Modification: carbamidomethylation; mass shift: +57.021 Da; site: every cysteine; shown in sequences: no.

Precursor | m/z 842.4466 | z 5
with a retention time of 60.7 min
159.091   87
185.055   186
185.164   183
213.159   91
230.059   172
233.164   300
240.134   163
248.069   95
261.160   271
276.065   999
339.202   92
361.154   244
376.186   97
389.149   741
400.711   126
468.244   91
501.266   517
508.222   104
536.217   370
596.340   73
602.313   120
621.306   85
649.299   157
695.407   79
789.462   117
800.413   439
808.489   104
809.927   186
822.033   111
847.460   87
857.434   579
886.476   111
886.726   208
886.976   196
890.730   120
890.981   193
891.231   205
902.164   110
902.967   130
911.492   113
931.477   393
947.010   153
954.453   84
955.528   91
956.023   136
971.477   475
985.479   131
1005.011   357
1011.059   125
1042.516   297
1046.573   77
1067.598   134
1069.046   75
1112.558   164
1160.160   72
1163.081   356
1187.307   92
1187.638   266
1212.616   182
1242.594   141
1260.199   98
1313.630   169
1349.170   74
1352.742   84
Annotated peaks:
mz,ion
501.27,y5
602.31,y6
800.41,y8
400.71,y8++
857.43,y9
971.48,y10
1042.52,y11
1242.59,y13
1313.63,y14
1187.31,y35+++
276.07,b2
389.15,b3
536.22,b4
649.30,b5
954.45,y10-NH3
248.07,a2
361.15,a3
508.22,a4
621.31,a5
185.16,int(VI-CO)
213.16,int(VI)
233.16,int(IF-CO)
240.13,int(PAA)
261.16,int(IF)
339.20,int(PAAV)
376.19,int(DIF)
468.24,int(PAAVE)
596.34,int(PAAVEK)
1187.64,y35+++ 13C
Suggested sequence: CDIFIPAAVEKVITSENANRIQAKIIAEAANGPTTPAADK
Est. probability: 90%
PTMs: only the fixed ones
Elemental formula: C183H303N51O60S
Precursor mass error: +0.5 ppm
Share of listed intensity explained: 59%
Bond coverage: 12 of 39
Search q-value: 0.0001
Species: Drosophila melanogaster
Measured neutral mass: 4207.197 Da

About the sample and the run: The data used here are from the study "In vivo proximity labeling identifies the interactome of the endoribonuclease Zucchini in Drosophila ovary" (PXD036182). Sample species: Drosophila melanogaster. TurboID proximity labeling in Drosophila ovaries was used to map the proximal proteome of the piRNA biogenesis endoribonuclease Zucchini (Zuc). Biotinylated peptides from ovaries expressing Zuc-TurboID were compared with a control TurboID construct, here a nuclear export signal (NES) TurboID. For digestion, trypsin was used. Acquisition: HCD on Orbitrap Eclipse.